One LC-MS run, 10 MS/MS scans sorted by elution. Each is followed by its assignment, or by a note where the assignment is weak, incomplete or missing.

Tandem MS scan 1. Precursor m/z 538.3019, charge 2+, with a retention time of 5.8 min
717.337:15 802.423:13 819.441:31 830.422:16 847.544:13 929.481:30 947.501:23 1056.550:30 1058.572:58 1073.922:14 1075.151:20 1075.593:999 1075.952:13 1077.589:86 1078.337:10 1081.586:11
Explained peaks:
b6+ 717.337
y7-NH3+ 802.423
y7+ 819.441
b7+ 830.422
y8+ 947.501
prec+ 1075.593
Top candidate: KQNSQMIVK
Confidence in the match: fairly confident, 90%

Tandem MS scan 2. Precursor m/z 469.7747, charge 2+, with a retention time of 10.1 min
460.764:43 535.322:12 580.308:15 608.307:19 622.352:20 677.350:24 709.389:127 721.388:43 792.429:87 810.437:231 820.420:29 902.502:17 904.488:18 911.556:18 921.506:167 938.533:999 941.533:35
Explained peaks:
prec-H2O++ 460.764
y5+ 535.322
a6+ 580.308
b6+ 608.307
y6+ 622.352
y7+ 709.389
b7+ 721.388
b8+ 792.429
y8+ 810.437
prec+ 938.533
Top candidate: KTSSGFLAK
Confidence in the match: confident, 99%

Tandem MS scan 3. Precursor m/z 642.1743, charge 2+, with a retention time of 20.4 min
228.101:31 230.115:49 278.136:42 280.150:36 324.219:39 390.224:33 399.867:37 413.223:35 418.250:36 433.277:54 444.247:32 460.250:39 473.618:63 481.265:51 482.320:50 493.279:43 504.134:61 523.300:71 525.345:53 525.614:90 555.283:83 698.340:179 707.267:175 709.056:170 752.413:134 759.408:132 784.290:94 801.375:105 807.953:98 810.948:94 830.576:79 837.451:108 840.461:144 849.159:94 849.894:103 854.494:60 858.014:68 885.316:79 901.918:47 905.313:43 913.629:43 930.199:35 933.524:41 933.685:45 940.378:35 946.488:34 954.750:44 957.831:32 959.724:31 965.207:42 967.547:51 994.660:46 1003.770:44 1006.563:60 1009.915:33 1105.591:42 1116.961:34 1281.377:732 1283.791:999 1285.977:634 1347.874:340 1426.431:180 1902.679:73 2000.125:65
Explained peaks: no assignments
Top candidate: none found

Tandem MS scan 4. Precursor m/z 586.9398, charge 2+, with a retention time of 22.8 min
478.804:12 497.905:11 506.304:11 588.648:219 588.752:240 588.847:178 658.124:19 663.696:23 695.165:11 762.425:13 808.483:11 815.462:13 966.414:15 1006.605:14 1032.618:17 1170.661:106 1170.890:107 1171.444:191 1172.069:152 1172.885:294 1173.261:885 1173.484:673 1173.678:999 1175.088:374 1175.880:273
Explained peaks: no assignments
Top candidate: no confident match

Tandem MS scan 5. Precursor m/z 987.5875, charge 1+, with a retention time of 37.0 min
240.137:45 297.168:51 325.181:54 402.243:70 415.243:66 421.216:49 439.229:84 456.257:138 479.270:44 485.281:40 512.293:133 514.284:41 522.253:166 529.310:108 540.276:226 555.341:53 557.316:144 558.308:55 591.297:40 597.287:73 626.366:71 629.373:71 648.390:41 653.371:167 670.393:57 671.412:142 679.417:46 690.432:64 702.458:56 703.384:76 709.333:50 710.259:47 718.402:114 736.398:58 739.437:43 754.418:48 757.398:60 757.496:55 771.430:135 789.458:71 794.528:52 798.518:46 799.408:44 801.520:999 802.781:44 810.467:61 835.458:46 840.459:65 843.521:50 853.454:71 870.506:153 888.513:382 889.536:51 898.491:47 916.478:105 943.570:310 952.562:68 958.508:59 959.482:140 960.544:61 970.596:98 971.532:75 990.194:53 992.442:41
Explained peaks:
b4-NH3+ 439.229
b4+ 456.257
a5+ 529.310
b5-NH3+ 540.276
b5+ 557.316
b6-NH3+ 653.371
b6+ 670.393
y6-NH3+ 671.412
b7-NH3+ 754.418
b7+ 771.430
y7+ 801.520
b8+ 870.506
Top candidate: GEIRTITVV
Confidence in the match: fairly confident, 95%

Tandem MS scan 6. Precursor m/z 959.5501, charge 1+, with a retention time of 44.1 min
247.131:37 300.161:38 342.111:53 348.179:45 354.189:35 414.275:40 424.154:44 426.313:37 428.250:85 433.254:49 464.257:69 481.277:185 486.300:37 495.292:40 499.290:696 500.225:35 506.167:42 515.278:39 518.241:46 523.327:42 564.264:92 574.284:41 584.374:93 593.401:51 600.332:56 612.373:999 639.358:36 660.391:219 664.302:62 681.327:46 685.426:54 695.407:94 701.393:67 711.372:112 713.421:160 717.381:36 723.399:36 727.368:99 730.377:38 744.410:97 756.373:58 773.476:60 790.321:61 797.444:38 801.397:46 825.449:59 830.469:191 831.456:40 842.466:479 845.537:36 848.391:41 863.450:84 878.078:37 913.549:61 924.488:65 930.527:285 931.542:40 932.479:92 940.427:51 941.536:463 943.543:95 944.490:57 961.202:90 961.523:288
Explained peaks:
y2+ 247.131
b3+ 300.161
y3+ 348.179
int KAIT 414.275
int LKAI 426.313
b4+ 428.250
b5-H2O+ 481.277
b5+ 499.290
a6+ 584.374
b6+ 612.373
y6+ 660.391
a7+ 685.426
b7-H2O+ 695.407
b7+ 713.421
y7+ 773.476
b8-NH3+ 825.449
b8+ 842.466
prec-H2O+ 941.536
Top candidate: DALKAITEV
Confidence in the match: fairly confident, 95%

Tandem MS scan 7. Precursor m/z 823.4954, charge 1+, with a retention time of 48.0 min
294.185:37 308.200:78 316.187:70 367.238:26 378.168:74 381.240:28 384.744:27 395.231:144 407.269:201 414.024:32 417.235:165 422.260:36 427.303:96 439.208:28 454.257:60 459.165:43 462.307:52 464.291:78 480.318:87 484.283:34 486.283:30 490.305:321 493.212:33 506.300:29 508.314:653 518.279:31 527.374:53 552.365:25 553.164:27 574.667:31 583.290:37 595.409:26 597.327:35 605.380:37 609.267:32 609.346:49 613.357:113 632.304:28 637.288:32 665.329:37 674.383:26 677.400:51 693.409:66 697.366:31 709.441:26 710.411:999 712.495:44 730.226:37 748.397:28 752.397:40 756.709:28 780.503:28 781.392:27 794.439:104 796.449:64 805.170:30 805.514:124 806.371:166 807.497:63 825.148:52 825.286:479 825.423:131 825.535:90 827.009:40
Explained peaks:
int PPV 294.185
b3+ 308.200
y3+ 316.187
int PPVT 395.231
b4+ 407.269
y4+ 417.235
a5+ 480.318
b5-H2O+ 490.305
b5+ 508.314
y6+ 613.357
b7-H2O+ 674.383
y7+ 710.411
Top candidate: IPPVTPSI
Confidence in the match: fairly confident, 90%

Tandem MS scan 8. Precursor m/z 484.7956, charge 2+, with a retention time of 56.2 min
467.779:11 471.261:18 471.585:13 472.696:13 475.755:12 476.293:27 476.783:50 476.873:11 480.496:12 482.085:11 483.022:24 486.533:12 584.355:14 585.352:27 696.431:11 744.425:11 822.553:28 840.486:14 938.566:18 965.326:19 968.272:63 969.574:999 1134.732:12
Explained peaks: no assignments
Top candidate: no peptide assigned

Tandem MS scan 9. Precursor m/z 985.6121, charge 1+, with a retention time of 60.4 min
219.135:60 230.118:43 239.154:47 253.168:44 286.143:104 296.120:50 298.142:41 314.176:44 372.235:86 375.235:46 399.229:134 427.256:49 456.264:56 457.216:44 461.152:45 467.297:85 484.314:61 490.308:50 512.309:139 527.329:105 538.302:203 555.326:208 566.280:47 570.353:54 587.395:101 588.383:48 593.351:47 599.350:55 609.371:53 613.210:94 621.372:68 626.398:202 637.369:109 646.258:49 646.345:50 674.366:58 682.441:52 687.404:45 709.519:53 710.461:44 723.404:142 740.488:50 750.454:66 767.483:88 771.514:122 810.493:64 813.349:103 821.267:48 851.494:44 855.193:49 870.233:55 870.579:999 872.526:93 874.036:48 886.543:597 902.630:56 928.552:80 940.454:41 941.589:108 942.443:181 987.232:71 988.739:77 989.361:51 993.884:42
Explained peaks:
y2+ 219.135
b3+ 286.143
b4+ 399.229
a5+ 527.329
b5-NH3+ 538.302
b5+ 555.326
y5-NH3+ 570.353
y5+ 587.395
b6-NH3+ 637.369
b7-NH3+ 750.454
b7+ 767.483
b8-NH3+ 851.494
y8+ 870.579
Top candidate: DGLLRVLTV
Confidence in the match: fairly confident, 95%

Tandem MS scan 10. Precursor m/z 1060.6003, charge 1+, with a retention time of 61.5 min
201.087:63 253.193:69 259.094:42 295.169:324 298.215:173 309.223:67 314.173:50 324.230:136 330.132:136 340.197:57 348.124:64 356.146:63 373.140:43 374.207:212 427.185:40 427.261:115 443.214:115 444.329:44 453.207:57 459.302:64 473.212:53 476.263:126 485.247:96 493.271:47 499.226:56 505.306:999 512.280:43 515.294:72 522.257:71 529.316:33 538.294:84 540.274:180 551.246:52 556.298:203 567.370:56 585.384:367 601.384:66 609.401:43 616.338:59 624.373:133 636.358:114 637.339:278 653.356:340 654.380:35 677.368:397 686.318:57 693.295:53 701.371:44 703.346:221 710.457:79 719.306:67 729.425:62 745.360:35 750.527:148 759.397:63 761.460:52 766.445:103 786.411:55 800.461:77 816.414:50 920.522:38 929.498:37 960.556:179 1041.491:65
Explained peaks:
y2+ 295.169
b3+ 298.215
int LAE 314.173
int AEE 330.132
int EEP 356.146
int PIY 374.207
int AEEP 427.185
b4+ 427.261
int LAEE 443.214
y4+ 505.306
b5-H2O+ 538.294
b5+ 556.298
y5-H2O+ 616.338
b6+ 653.356
y6-H2O+ 745.360
b7+ 766.445
y7-H2O+ 816.414
b8+ 929.498
Top candidate: ILAEEPIYI
Confidence in the match: fairly confident, 95%

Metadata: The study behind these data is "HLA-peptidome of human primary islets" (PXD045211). Origin (species): Homo sapiens. Sample conditions: material: pancreatic islets; clinical group: non-diabetic donor; treatment: none (untreated); extract: HLA class I-bound peptides (W6/32 immunoprecipitation). Undigested sample; no protease applied. Spectra from timsTOF SCP.